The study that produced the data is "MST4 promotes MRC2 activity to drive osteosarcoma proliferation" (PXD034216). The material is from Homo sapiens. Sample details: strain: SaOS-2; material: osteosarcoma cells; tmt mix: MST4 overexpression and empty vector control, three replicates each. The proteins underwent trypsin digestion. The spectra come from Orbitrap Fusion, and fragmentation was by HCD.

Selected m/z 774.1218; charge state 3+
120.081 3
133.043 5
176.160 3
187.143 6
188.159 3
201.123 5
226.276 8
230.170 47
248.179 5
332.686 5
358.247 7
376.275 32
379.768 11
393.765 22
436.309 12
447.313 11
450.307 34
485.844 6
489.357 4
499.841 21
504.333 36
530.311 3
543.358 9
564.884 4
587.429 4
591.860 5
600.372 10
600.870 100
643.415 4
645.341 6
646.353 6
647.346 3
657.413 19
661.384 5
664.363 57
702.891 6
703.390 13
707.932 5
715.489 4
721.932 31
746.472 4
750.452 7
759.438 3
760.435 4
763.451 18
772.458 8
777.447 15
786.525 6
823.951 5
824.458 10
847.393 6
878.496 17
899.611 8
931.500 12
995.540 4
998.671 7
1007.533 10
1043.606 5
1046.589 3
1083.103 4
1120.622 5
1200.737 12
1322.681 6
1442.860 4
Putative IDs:
1. (+229.16)-K(+229.16)QALVSDLETIC(+57.02)GAK(+229.16) (confident, 99%)
Mods: a TMT 6/10/11-plex tag on the N-terminus, a TMT 6/10/11-plex tag on K1, carbamidomethylation on C12 and a TMT 6/10/11-plex tag on K15 | Molecular formula: C93[13C]12H181N22[15N]3O30S | Calculated monoisotopic mass: 2319.3441 Da | Backbone bonds with an ion: 14 of 14 | Organism: Homo sapiens | Stretches of unproven order: none
Fragment annotation: 133.04 (immonium C(cam)); 230.17 (whole tag); 332.69 (y(4) 2+); 358.25 (b(2) 2+); 376.28 (y(1)); 393.77 (b(3) 2+); 447.31 (y(2)); 450.31 (b(4) 2+); 499.84 (b(5) 2+); 504.33 (y(3)); 543.36 (b(6) 2+); 587.43 (b(1)); 591.86 (b(7)-H2O 2+); 600.87 (b(7) 2+); 646.35 (y(4)-H2O); 657.41 (b(8) 2+); 664.36 (y(4)); 715.49 (b(2)); 721.93 (b(9) 2+); 763.45 (b(10)-H2O 2+); 772.46 (b(10) 2+); 777.45 (y(5)); 786.53 (b(3)); 878.50 (y(6)); 899.61 (b(4)); 998.67 (b(5)); 1007.53 (y(7)); 1120.62 (y(8)); 1200.74 (b(7)); 1322.68 (y(10)); 1442.86 (b(9))